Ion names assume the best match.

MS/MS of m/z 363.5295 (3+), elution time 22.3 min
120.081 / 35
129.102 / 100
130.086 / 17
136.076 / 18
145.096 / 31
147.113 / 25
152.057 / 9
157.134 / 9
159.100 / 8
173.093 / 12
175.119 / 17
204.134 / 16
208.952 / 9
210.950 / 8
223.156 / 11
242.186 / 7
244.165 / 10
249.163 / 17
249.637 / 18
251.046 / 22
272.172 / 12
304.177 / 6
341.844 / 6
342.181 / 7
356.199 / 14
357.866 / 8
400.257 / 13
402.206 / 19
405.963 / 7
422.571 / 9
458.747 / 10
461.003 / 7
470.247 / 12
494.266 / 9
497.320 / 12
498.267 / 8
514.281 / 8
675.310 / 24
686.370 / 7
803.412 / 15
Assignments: y1-H2O (129.10); a2 (145.10); y1 (147.11); y6 (675.31); y7²⁺ (402.21); y1-NH3 (130.09); y2 (204.13); y7 (803.41); y4 (400.26); b2 (173.09); y8²⁺ (458.75); y9²⁺ (494.27)
Matches: {"TAIKDC[Carbamidomethyl]PVGK": "99%"}
Modifications: carbamidomethylation on C6
Theoretical neutral mass: 1087.5696 Da
Matched intensity: 48%
Bonds covered: 7 of 9
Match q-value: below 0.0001
Order not fixed by the main ion series: D5-C6, P7-V8

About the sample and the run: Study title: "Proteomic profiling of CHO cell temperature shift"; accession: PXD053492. Taxon: Cricetulus griseus. Conditions of this sample: strain: CHO-K1 (monoclonal antibody producing); material: cells; medium: SFM-II; treatment: temperature shift to 31 °C. For digestion, trypsin was used. Instrument: Orbitrap Eclipse, HCD.